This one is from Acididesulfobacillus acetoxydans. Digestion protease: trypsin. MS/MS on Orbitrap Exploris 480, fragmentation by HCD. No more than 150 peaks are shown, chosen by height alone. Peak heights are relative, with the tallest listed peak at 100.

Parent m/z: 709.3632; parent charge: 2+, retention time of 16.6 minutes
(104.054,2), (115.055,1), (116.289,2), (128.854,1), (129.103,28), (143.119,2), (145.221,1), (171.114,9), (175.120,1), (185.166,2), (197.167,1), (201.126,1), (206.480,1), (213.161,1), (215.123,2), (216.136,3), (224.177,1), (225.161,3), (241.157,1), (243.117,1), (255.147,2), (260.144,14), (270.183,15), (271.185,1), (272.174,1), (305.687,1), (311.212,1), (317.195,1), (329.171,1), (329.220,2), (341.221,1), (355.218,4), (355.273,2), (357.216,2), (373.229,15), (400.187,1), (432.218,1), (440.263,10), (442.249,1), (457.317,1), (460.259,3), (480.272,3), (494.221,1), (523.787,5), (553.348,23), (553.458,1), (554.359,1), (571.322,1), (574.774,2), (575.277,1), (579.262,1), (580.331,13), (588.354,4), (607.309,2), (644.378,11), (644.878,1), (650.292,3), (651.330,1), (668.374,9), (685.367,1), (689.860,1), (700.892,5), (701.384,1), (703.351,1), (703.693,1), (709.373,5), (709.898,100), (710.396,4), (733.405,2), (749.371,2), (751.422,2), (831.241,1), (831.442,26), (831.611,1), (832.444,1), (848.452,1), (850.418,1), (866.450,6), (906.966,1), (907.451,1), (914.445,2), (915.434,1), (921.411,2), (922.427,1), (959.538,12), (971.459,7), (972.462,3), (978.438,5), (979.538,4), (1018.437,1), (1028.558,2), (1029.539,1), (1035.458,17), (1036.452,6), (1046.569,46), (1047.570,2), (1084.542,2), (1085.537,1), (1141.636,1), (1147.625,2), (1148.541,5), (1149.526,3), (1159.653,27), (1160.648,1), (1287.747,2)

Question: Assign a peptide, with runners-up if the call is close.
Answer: VAVIGGGDVAM(ox)DAAR, high, 99%

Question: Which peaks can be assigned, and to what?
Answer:
- 104.05: imm. M
- 143.12: a2
- 171.11: b2
- 175.12: y1
- 270.18: b3
- 271.19: b3 M+1
- 317.20: y3
- 432.22: y4
- 574.77: y12^2
- 575.28: y12^2 M+1
- 579.26: y5
- 650.29: y6
- 685.37: y7-CH4SO
- 749.37: y7
- 921.41: y9
- 971.46: y11-CH4SO
- 972.46: y11-CH4SO M+1
- 978.44: y10
- 1018.44: y11-NH3
- 1035.46: y11
- 1036.45: y11 M+1
- 1084.54: y12-CH4SO
- 1085.54: y12-CH4SO M+1
- 1148.54: y12
Probable second peptide in the scan: MKISKYDLPAPR/2 at m/z 709.90, with b2 260.14, y2 272.17, b3 373.23, y4 440.26, b4 460.26, y5 553.35, b5 588.35, y6 668.37, b6 751.42, y7 831.44, b7 866.45, y8 959.54, b8 979.54, y9 1046.57, b10 1147.63, y10 1159.65, y11 1287.75